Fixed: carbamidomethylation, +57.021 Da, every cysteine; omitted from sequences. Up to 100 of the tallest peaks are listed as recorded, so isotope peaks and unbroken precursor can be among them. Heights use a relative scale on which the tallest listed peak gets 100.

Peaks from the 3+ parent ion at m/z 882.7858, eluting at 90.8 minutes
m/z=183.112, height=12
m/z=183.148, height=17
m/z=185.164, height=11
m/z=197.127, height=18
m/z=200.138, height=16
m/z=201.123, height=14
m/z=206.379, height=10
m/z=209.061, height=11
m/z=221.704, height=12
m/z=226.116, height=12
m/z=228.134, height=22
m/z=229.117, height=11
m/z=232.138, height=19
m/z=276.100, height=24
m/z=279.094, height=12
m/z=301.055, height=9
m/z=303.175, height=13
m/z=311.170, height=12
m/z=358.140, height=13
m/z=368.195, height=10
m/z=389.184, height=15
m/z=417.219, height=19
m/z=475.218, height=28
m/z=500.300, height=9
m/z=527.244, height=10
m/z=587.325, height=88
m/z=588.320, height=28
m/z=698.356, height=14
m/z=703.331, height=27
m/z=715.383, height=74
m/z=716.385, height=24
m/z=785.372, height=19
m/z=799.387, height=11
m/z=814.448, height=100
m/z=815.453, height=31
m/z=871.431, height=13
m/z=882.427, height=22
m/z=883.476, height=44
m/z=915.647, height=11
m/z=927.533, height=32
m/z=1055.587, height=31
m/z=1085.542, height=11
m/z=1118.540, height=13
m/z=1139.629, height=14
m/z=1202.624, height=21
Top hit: EAKPVYDLDSVQVM[+15.9949]QLVQGLNAGR
Assignment confidence: 0.90
Could also be: none
Modifications: oxidation on M14
Calculated monoisotopic mass: 2645.3483 Da
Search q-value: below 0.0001
Neutral mass: 2645.336 Da
Residues the ladder does not order: E1-S10, V11-V13, G19-L20, G23-R24
Matched peaks: 814.448 (y8) | 587.325 (y6) | 715.383 (y7) | 927.533 (y9) | 1055.587 (y10) | 815.453 (y8 iso1) | 475.218 (internal PVYD) | 703.331 (internal PVYDLD) | 276.100 (internal M[+15.9949]Q) | 716.385 (y7 iso1) | 228.134 (internal VQ) | 1202.624 (y11) | 232.138 (y2) | 785.372 (b7-H2O) | 417.219 (y4) | 197.127 (internal PV) | 200.138 (internal AK) | 389.184 (internal M[+15.9949]QL) | 698.356 (y7-NH3) | 201.123 (internal DL-CO) | 1118.540 (b10) | 303.175 (y3) | 279.094 (internal YD) | 311.170 (b3-H2O) | 229.117 (internal DL)

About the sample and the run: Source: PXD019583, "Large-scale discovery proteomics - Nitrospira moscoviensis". The sample comes from Nitrospira moscoviensis. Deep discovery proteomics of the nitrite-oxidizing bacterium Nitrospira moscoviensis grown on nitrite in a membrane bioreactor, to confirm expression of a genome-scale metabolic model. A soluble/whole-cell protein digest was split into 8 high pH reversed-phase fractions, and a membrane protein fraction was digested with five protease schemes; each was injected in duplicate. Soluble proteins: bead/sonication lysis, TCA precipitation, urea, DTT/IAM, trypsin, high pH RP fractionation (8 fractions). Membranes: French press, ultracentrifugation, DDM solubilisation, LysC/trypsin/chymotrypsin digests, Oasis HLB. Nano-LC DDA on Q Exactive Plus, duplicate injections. The sample: run type: fraction series; strain: M-1; genome: NZ_CP011801.1; material: cells; medium: NOB mineral salts medium with nitrite; setting: membrane bioreactor, steady state; extract: soluble protein fraction, high pH reversed-phase fractionated; fraction: high pH fraction 6. The proteins had been digested by trypsin.